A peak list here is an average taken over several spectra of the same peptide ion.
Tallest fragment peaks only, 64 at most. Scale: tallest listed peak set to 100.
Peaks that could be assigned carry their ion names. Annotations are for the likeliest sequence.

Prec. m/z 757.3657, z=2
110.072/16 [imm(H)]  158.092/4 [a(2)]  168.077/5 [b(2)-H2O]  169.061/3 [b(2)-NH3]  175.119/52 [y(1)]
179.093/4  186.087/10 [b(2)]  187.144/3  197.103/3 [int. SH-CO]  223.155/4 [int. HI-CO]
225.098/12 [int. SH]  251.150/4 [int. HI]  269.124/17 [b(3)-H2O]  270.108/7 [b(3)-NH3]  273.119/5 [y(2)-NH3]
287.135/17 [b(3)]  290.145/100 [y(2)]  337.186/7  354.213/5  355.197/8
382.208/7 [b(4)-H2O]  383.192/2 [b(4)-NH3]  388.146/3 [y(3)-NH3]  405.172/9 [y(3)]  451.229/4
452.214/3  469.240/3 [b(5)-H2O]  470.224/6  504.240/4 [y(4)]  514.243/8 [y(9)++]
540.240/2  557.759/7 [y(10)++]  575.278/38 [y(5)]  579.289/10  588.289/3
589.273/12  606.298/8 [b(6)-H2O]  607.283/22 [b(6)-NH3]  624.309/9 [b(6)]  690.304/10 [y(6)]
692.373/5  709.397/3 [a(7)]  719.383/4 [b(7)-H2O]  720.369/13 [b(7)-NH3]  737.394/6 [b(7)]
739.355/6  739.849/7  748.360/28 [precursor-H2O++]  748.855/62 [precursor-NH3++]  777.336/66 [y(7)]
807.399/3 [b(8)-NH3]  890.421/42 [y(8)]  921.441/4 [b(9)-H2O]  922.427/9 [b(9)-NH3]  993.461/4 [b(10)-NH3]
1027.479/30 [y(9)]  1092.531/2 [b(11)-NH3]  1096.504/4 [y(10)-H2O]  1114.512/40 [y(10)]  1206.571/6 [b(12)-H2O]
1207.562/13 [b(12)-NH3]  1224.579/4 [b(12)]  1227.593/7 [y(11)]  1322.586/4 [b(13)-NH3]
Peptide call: QGTISHISDAVDDR
Certainty: near certain
Other candidates: none in contention
Elemental formula: C61H100N20O25
Bond coverage: 12 of 13
Order not shown by the fragments: Q1-G2

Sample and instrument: Organism of origin: Escherichia coli. Acquired with HCD fragmentation.